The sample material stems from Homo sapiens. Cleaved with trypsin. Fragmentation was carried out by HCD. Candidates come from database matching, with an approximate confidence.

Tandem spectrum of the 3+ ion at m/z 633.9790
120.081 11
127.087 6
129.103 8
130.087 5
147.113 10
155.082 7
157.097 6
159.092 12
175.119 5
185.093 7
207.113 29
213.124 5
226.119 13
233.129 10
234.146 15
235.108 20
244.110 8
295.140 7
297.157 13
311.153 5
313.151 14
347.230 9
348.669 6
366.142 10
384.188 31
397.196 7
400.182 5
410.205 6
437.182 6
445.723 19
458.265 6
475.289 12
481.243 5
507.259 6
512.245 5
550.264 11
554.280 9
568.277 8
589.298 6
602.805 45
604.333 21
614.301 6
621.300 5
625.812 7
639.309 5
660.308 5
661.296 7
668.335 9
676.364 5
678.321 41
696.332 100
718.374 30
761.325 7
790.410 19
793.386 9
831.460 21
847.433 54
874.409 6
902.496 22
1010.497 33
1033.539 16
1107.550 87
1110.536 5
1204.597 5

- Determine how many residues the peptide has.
  It contains 18 residues.

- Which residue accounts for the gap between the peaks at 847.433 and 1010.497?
  Taking the difference yields 163.064, in agreement with tyrosine (Y), residue mass 163.063.

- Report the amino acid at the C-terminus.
  That is lysine (K).

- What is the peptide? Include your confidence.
  SPQAPSAGPPYGWEQLSK
Confidence: very likely, 90%
Other possibilities: PSQAPSAGPPYGWEQLSK (long shot, 5%)
These differ by one swap of neighbours.

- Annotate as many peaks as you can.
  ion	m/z
internal-GP-CO	127.09
y(1)-H2O	129.10
y(1)-NH3	130.09
y(1)	147.11
internal-GP	155.08
a(2)	157.10
imm W	159.09
b(2)	185.09
internal-PQ	226.12
y(2)	234.15
internal-GW	244.11
b(3)-H2O	295.14
internal-PQA	297.16
b(3)	313.15
y(3)	347.23
b(4)	384.19
internal-PSAGP	410.21
y(4)-NH3	458.27
y(4)	475.29
b(5)	481.24
internal-PSAGPP	507.26
b(6)-H2O	550.26
y(9)(2+)	554.28
b(6)	568.28
y(10)(2+)	602.81
y(5)	604.33
b(7)-H2O	621.30
b(7)	639.31
a(8)	668.34
b(8)-H2O	678.32
b(8)	696.33
internal-PYGWEQ	761.33
y(6)	790.41
b(9)	793.39
y(7)	847.43
y(8)	1010.50
y(9)	1107.55
y(10)	1204.60